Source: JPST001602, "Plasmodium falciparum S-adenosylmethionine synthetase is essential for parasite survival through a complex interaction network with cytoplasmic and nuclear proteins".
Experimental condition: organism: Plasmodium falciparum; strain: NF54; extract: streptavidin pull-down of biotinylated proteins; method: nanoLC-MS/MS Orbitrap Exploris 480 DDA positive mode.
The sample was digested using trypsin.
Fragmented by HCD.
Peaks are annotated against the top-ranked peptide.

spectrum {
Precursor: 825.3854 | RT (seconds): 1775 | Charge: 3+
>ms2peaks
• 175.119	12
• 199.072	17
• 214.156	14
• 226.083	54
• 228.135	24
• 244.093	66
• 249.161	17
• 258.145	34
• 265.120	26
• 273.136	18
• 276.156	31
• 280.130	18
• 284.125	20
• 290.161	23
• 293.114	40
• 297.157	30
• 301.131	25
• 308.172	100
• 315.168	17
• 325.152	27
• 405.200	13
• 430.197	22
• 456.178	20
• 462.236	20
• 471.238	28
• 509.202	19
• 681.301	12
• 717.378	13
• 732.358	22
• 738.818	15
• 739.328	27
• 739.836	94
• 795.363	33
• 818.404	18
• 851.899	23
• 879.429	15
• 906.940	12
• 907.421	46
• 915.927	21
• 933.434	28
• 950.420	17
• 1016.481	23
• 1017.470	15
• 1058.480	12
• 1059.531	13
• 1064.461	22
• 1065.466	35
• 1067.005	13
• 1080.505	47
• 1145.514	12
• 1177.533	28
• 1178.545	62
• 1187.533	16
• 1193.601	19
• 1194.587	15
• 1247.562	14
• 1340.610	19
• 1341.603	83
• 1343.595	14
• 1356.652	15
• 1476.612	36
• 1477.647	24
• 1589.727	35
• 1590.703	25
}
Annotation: b(2)-H2O at 226.083, b(2) at 244.093, y(2)-H2O at 258.145, y(2) at 276.156, a(3) at 315.168, b(3)-H2O at 325.152, y(3) at 405.200, internal-DSVQ at 430.197, y(11)²⁺ at 681.301, y(6) at 732.358, y(12)²⁺ at 738.818, y(13)²⁺ at 795.363, y(14)²⁺ at 851.899, y(7) at 879.429, y(15)-H2O²⁺ at 906.940, y(15)-NH3²⁺ at 907.421, y(15)²⁺ at 915.927, y(8) at 1016.481, y(9) at 1145.514, y(11)-H2O at 1343.595, y(12) at 1476.612, y(13) at 1589.727
Possible peptides:
1. ENVDSVQIIDDTEHFNNVEEK: near certain, 99%
PTMs: none; Chemical formula: C104H160N28O42; Calculated mass: 2473.1245 Da; Precursor mass error: +4.0 ppm; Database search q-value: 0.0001